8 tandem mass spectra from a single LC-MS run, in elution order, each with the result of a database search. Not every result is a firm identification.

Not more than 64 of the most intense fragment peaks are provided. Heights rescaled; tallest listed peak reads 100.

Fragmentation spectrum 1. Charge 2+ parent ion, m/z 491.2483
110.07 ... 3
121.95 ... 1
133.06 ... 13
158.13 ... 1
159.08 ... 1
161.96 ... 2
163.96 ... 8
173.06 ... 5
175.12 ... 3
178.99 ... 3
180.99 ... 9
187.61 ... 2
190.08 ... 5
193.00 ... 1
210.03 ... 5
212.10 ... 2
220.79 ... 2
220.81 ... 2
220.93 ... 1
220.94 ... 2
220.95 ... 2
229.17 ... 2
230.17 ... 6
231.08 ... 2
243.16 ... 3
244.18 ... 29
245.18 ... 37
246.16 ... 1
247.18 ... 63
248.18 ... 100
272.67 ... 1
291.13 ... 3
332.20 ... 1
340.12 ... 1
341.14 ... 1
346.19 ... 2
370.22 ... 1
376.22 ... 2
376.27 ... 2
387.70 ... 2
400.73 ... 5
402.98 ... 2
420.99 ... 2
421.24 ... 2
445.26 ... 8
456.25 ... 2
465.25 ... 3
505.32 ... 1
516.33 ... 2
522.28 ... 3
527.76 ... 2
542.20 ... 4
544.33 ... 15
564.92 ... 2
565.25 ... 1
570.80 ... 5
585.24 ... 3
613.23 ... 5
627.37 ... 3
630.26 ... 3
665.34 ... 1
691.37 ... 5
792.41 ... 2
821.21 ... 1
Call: (+229.16)-SQVM(+15.99)TGN
Match probability: 0.70
Fragment annotation: 544.33 is b3, 133.06 is y1, 445.26 is b2, 230.17 is intact tag, 190.08 is y2, 173.06 is y2-NH3, 691.37 is b4, 291.13 is y3, 627.37 is b4-CH4SO, 516.33 is a3, 792.41 is b5

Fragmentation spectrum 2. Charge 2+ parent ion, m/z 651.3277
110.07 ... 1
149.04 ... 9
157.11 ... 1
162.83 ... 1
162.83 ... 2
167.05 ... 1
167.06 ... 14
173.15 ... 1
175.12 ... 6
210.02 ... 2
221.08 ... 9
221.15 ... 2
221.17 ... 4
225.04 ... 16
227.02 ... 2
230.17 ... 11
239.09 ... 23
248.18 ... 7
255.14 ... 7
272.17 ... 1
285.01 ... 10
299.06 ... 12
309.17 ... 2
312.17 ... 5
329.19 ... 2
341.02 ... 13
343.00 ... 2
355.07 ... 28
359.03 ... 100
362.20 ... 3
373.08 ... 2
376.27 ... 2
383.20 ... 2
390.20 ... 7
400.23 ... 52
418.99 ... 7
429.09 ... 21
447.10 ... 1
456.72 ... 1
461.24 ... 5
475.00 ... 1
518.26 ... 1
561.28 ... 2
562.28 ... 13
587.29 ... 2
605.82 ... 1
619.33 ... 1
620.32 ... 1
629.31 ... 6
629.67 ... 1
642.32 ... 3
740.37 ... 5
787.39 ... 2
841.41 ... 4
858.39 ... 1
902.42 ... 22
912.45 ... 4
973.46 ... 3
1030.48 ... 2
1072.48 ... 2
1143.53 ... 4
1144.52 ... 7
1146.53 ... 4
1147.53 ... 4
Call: (+229.16)-C(+57.02)ATPQDAGPR
Match probability: 0.99
PTMs: a TMT 6/10/11-plex tag on the N-terminus and carbamidomethylation on C1
Formula: C50[13C]4H89N16[15N]O18S
Fragment annotation: 400.23 is y4, 902.42 is b6, 562.28 is b3, 230.17 is intact tag, 255.14 is y2-NH3, 390.20 is b1, 175.12 is y1, 312.17 is y3-NH3, 461.24 is b2, 740.37 is y7, 912.45 is y9, 841.41 is y8, 642.32 is parent-H2O++, 973.46 is b7, 362.20 is a1, 383.20 is y4-NH3, 329.19 is y3, 1030.48 is b8, 787.39 is b5, 272.17 is y2, 157.11 is y1-H2O

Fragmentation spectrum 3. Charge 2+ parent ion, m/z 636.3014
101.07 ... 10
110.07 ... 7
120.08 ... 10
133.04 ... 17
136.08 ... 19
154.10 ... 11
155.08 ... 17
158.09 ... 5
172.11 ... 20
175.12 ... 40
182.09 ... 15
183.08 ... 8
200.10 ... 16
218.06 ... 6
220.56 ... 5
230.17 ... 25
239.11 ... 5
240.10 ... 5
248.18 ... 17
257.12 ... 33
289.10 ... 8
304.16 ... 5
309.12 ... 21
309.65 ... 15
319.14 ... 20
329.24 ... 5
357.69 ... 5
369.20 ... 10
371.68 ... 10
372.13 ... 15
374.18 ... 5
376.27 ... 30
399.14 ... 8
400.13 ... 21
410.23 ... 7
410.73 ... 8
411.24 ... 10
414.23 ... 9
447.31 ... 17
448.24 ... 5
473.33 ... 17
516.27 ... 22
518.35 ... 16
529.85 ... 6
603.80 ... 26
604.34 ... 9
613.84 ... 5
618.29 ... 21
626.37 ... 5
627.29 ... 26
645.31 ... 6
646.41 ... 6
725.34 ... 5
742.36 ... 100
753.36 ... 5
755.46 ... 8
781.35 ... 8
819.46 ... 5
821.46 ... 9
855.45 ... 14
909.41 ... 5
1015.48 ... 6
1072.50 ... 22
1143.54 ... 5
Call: QAGC(+57.02)LPEFGHR
Match probability: 0.99
PTMs: carbamidomethylation on C4
Formula: C54H82N18O16S
Fragment annotation: 742.36 is y6, 175.12 is y1, 257.12 is b3, 627.29 is b6, 516.27 is y4, 1072.50 is y9, 400.13 is b4-NH3, 172.11 is a2, 133.04 is Imm-C(cam), 200.10 is b2, 182.09 is b2-H2O, 855.45 is y7, 101.07 is a1, 120.08 is Imm-F, 371.68 is y6++, 369.20 is y3, 183.08 is b2-NH3, 399.14 is b4-H2O, 289.10 is int AGC(+57.02), 110.07 is Imm-H, 645.31 is y5, 1015.48 is y8, 218.06 is int GC(+57.02), 240.10 is b3-NH3, 725.34 is y6-NH3, 239.11 is b3-H2O, 158.09 is y1-NH3, 1143.54 is y10

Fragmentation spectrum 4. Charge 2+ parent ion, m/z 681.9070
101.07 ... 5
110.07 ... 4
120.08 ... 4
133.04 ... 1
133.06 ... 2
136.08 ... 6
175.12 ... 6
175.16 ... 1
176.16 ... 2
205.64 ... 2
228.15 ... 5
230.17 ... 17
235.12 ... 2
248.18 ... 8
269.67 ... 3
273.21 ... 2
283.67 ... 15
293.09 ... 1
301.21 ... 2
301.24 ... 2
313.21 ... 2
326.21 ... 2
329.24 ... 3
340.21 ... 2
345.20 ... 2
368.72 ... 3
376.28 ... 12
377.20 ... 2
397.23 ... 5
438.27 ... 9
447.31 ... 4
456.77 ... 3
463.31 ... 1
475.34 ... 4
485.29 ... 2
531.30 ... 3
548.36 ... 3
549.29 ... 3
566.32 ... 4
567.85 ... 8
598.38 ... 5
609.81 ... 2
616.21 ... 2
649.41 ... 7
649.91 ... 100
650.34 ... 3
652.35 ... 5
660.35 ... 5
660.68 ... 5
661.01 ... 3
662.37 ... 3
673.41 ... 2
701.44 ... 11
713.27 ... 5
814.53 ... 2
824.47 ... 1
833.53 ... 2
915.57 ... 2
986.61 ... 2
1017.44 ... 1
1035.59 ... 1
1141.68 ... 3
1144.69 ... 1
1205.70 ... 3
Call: (+229.16)-M(+15.99)ATLPEVK(+229.16)
Match probability: 0.85
PTMs: a TMT 6/10/11-plex tag on the N-terminus, oxidation on M1 and a TMT 6/10/11-plex tag on K8
Formula: C55[13C]8H109N11[15N]2O17S
Source protein: Chemotaxis protein (DQK91_04395, A0A6P1ZNM1)
Residues: 80-87
Fragment annotation: 649.91 is parent-CH4SO++, 230.17 is intact tag, 376.28 is y1, 701.44 is y4, 598.38 is b4-CH4SO, 475.34 is y2, 662.37 is b4, 549.29 is b3, 485.29 is y7-NH3++, 814.53 is y5, 377.20 is b1, 915.57 is y6, 986.61 is y7, 824.47 is b6-CH4SO

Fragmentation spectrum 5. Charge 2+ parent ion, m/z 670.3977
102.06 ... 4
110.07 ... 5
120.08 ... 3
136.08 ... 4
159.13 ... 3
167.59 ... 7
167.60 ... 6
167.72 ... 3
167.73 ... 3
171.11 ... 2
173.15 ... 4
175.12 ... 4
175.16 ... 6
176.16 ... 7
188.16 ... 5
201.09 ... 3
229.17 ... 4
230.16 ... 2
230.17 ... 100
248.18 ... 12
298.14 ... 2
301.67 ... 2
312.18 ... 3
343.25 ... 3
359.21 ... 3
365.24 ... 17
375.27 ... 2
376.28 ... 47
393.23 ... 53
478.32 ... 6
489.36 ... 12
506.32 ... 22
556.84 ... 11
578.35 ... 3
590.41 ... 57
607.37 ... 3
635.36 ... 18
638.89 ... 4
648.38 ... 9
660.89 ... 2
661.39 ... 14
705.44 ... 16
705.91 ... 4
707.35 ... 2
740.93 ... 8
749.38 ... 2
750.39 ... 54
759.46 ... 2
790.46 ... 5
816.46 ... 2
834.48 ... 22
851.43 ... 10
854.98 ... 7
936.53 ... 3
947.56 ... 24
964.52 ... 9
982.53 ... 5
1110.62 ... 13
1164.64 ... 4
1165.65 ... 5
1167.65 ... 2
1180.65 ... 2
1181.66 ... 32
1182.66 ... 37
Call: (+229.16)-YIEDTLK(+229.16)
Match probability: 0.99
PTMs: a TMT 6/10/11-plex tag on the N-terminus and a TMT 6/10/11-plex tag on K7
Formula: C56[13C]8H104N10[15N]2O18
Fragment annotation: 230.17 is intact tag, 590.41 is y3, 750.39 is b4, 393.23 is b1, 376.28 is y1, 947.56 is y6, 506.32 is b2, 834.48 is y5, 635.36 is b3, 365.24 is a1, 705.44 is y4, 661.39 is parent-H2O++, 489.36 is y2, 851.43 is b5, 964.52 is b6, 478.32 is a2, 136.08 is Imm-Y, 102.06 is Imm-E, 607.37 is a3, 936.53 is a6, 816.46 is y5-H2O

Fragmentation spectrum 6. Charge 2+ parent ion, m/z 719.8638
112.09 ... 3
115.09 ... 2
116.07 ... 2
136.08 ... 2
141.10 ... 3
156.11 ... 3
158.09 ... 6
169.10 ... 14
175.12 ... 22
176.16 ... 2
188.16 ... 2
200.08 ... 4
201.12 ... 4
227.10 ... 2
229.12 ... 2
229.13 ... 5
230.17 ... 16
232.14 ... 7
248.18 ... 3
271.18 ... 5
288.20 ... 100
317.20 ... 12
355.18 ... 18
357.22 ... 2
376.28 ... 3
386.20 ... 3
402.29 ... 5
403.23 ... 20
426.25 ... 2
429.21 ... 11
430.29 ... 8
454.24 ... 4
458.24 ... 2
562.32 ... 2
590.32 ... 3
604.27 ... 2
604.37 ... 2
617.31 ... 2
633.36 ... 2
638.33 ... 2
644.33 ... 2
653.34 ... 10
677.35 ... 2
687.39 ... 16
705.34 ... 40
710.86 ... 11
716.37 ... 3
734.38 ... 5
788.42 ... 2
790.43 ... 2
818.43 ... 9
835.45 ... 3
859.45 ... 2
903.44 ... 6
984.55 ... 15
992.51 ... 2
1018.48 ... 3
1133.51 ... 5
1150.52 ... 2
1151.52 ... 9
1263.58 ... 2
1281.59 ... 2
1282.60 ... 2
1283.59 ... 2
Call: (+229.16)-SIC(+57.02)DLW(+31.99)DLR
Match probability: 0.90
PTMs: a TMT 6/10/11-plex tag on the N-terminus, carbamidomethylation on C3 and dioxidation on W6
Formula: C59[13C]4H100N15[15N]O20S
Source protein: Dissimilatory-type sulfite reductase subunit alpha (dsrA, A0A6P1ZMT0)
Residues: 117-125
Fragment annotation: 288.20 is y2, 705.34 is b4, 175.12 is y1, 403.23 is y3, 230.17 is intact tag, 317.20 is b1, 710.86 is parent-H2O++, 1151.52 is b7, 818.43 is b5, 430.29 is b2, 158.09 is y1-NH3, 734.38 is y5, 271.18 is y2-NH3, 402.29 is a2, 1133.51 is b7-H2O, 201.12 is int DL-CO, 1018.48 is b6-H2O, 590.32 is b3, 716.37 is y5-H2O, 112.09 is Imm-R-NH3, 386.20 is y3-NH3, 604.27 is y4-NH3, 790.43 is a5, 562.32 is a3, 677.35 is a4, 229.12 is int DL

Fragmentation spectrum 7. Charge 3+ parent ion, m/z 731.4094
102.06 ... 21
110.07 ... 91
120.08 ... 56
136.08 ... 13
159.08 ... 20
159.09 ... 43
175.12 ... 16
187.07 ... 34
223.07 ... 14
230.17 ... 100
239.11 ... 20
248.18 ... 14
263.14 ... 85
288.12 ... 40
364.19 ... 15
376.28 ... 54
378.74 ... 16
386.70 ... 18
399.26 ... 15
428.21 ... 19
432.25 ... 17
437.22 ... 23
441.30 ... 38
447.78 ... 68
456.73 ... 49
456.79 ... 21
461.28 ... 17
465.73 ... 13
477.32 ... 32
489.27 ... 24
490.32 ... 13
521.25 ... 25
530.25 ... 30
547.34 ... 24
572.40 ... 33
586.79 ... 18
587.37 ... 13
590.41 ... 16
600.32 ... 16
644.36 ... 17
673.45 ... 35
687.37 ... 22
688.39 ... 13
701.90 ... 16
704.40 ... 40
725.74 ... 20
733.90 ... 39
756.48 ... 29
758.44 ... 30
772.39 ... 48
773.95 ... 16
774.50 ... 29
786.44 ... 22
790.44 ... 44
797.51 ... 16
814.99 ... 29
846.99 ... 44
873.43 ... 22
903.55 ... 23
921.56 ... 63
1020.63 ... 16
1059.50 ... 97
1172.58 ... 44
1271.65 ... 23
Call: (+229.16)-AMGPGETGELVFTT(-18.01)LTK(+229.16)
Match probability: 0.85
PTMs: a TMT 6/10/11-plex tag on the N-terminus, dehydration on T14 and a TMT 6/10/11-plex tag on K17
Formula: C93[13C]8H164N20[15N]2O29S
Fragment annotation: 230.17 is intact tag, 1059.50 is b9, 921.56 is y6, 120.08 is Imm-F, 376.28 is y1, 772.39 is b6, 1172.58 is b10, 288.12 is int GET, 673.45 is y4, 572.40 is y3-H2O, 477.32 is y2, 756.48 is y5-H2O, 774.50 is y5, 489.27 is b3, 1271.65 is b11, 903.55 is y6-H2O, 873.43 is b7, 102.06 is Imm-E, 725.74 is parent-NH3+++, 461.28 is y6++, 432.25 is b2, 1020.63 is y7, 590.41 is y3, 378.74 is y5-H2O++

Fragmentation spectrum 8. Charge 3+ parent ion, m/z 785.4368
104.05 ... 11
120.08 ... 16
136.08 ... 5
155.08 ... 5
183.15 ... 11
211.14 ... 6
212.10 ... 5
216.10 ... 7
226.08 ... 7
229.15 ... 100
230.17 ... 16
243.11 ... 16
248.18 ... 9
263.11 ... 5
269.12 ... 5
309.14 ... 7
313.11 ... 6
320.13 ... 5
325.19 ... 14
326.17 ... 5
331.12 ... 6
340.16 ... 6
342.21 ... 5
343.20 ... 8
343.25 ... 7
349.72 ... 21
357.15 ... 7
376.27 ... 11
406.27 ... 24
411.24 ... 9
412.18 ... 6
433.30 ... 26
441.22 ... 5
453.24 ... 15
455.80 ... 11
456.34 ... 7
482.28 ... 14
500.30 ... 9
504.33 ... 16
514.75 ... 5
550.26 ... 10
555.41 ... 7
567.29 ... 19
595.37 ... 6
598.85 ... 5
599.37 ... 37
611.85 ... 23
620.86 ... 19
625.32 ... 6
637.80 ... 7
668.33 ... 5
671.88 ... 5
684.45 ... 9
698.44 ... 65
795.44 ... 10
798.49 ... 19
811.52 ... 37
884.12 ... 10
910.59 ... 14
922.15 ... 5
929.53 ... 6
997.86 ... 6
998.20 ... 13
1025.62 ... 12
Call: (+229.16)-AAGAVVIVDNTFATPINQNPL
Match probability: 0.90
PTMs: a TMT 6/10/11-plex tag on the N-terminus
Formula: C103[13C]4H173N26[15N]O32
Fragment annotation: 229.15 is y2, 698.44 is b6, 811.52 is b7, 599.37 is b5, 567.29 is int PINQN, 120.08 is Imm-F, 230.17 is intact tag, 453.24 is y4-H2O, 910.59 is b8, 325.19 is y3-H2O, 1025.62 is b9, 795.44 is y7, 500.30 is b4, 343.20 is y3, 357.15 is int NQN, 340.16 is int QNP, 211.14 is y2-H2O, 313.11 is int DNT-H2O, 331.12 is int DNT, 326.17 is y3-NH3

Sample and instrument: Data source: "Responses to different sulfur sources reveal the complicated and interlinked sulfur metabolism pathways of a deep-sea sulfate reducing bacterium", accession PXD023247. Source species: Oceanidesulfovibrio marinus. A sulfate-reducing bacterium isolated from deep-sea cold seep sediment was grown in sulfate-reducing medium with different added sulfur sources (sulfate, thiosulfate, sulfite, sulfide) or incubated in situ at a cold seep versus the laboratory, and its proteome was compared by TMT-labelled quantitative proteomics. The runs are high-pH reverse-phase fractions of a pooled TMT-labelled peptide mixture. Conditions of this sample: run type: fraction series; strain: CS1; material: cells. Enzymatic digestion was performed using trypsin. MS/MS on Q Exactive Plus, fragmentation by HCD.